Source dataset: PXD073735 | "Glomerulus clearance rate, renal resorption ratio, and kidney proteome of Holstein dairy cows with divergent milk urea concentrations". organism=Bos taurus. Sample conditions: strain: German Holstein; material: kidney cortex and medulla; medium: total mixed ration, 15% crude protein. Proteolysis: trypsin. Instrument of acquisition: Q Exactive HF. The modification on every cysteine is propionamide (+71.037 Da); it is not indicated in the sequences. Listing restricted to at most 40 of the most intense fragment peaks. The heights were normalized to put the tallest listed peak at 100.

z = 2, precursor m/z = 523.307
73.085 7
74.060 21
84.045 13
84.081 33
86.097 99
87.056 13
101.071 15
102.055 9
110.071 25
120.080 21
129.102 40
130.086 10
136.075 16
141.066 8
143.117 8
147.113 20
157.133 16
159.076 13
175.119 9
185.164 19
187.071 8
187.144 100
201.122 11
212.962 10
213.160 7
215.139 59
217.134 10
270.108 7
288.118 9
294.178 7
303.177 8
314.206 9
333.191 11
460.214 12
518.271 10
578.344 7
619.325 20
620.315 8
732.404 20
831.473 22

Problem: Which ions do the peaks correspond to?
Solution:
m/z 74.060: a1
m/z 84.045: Imm-Q-NH3
m/z 84.081: Imm-K-NH3
m/z 86.097: Imm-L/I
m/z 101.071: Imm-Q
m/z 129.102: y1-H2O
m/z 130.086: y1-NH3
m/z 141.066: internal-TG-H2O
m/z 147.113: y1
m/z 159.076: internal-TG
m/z 185.164: internal-LV-CO
m/z 187.144: a2
m/z 213.160: internal-LV
m/z 215.139: b2
m/z 314.206: b3
m/z 333.191: y2
m/z 518.271: y4
m/z 619.325: y5
m/z 732.404: y6
m/z 831.473: y7

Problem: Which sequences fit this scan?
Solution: TLVLTGQWK
Posterior probability: 0.99

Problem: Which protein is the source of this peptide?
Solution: Deoxyribose-phosphate aldolase (DERA, Q3T0V9), residues 161 to 169.

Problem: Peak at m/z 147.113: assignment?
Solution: m/z 147.113 is labelled y1, which refers to the last residue (K), charge 1+.